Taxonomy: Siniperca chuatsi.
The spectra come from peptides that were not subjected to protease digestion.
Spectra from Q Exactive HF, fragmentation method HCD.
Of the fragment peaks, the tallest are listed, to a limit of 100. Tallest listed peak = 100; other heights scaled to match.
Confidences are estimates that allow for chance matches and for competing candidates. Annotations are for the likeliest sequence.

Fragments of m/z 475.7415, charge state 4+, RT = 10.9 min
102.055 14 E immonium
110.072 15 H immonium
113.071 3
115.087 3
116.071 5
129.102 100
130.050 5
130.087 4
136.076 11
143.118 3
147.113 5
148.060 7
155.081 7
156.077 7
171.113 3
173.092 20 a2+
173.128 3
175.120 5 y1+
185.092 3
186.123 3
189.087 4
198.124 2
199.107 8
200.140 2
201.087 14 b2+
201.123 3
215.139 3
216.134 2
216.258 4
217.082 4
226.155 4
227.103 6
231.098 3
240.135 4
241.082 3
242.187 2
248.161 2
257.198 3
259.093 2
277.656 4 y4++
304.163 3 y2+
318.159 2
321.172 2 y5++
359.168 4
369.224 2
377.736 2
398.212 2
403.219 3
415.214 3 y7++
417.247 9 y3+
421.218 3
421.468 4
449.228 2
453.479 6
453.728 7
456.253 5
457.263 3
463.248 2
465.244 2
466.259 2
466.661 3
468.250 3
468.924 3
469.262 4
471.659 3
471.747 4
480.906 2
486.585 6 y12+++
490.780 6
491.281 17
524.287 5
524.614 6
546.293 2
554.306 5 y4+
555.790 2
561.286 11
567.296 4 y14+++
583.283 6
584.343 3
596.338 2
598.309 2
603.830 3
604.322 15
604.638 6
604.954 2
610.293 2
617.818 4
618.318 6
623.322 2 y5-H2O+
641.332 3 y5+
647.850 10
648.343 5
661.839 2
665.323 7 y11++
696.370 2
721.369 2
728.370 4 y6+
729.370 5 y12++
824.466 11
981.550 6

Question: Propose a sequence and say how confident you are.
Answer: AEELKKEQDTSSHLER
Match confidence: 0.99

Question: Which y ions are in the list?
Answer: y1, y2, y3, y4, y5, y6, y7, y11, y12 and y14.

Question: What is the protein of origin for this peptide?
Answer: Fast skeletal muscle myosin heavy chain isoform 2 (G0YU49), residues 1769 to 1784; it is shared, with other genes numbering 3.